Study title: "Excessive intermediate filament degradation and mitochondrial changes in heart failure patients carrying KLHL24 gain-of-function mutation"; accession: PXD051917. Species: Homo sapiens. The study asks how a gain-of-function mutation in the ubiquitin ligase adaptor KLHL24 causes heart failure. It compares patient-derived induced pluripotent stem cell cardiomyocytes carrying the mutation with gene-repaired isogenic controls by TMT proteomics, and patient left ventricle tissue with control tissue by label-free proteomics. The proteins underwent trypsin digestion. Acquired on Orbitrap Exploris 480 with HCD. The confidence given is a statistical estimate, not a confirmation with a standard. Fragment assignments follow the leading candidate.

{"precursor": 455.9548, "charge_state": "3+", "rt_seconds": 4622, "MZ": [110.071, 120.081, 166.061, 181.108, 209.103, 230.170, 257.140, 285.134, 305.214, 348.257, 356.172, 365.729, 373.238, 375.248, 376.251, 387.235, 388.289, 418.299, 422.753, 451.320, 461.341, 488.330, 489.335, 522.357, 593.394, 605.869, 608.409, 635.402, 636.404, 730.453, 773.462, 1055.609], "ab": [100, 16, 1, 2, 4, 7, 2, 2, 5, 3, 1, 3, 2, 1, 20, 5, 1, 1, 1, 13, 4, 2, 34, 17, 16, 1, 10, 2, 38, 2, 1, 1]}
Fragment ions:
mz,ion
110.071,Imm-H
120.081,Imm-F
181.108,internal-HA-CO
209.103,internal-HA
257.140,internal-FH-CO
285.134,internal-FH
305.214,intact tag
348.257,a1
356.172,internal-FHA
365.729,y4^2+
376.251,b1
387.235,b4^2+
422.753,b5^2+
451.320,y1
461.341,a2
489.335,b2
522.357,y2
593.394,y3
608.409,a3
636.404,b3
730.453,y4
773.462,b4
Best hit: (+304.21)-ALFHAAK(+304.21), 99%
Mods: a TMTpro tag on the N-terminus and a TMTpro tag on K7 | Formula: C52[13C]14H106N12[15N]4O14 | Precursor error: +0.0 ppm | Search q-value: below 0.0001 | From protein: Gamma-soluble NSF attachment protein (NAPG, Q99747) | Protein positions: 70-76 | Measured neutral mass: 1364.843 Da